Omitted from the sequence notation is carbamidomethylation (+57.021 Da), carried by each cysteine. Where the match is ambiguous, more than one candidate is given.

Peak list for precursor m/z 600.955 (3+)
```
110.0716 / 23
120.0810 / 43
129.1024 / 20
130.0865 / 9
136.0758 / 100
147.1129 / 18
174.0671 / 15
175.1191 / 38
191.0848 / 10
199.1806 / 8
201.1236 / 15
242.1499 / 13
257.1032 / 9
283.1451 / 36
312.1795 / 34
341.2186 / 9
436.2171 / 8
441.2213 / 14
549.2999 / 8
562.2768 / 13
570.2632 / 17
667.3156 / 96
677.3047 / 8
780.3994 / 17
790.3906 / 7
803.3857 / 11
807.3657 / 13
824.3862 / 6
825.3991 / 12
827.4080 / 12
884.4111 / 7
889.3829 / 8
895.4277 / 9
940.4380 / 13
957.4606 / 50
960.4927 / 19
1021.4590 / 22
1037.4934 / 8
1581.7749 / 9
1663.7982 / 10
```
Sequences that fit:
- M[+15.9949]AFRPGMVDLPEEHR (0.85)
- MAFRPGM[+15.9949]VDLPEEHR (0.15)
Same sequence; the site is what is uncertain.
Theoretical neutral mass: 1799.8447 Da
Matched intensity: 50%
Residues whose order the peaks leave open: A2-M7
Peak labels (best match): Imm-H (110.07), Imm-F (120.08), y1 (175.12), a2 (191.08), y2 (312.18), y3 (441.22), y4 (570.26), y5 (667.32), y6 (780.40), b7 (807.37), y14(2+) (827.41), y7 (895.43), b9-CH4SO (957.46), b9 (1021.46)

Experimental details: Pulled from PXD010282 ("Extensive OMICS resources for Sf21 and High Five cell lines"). Organisms in this study: Spodoptera frugiperda and Trichoplusia ni. Recorded for this sample: strain: Sf21; material: cells; extract: tryptic peptides, high pH reversed-phase prefractionated; method: MaxQuant Andromeda peak list, HCD FTMS. Digest: trypsin. Processing: isotope clusters collapsed and converted to charge 1; other peaks left as measured.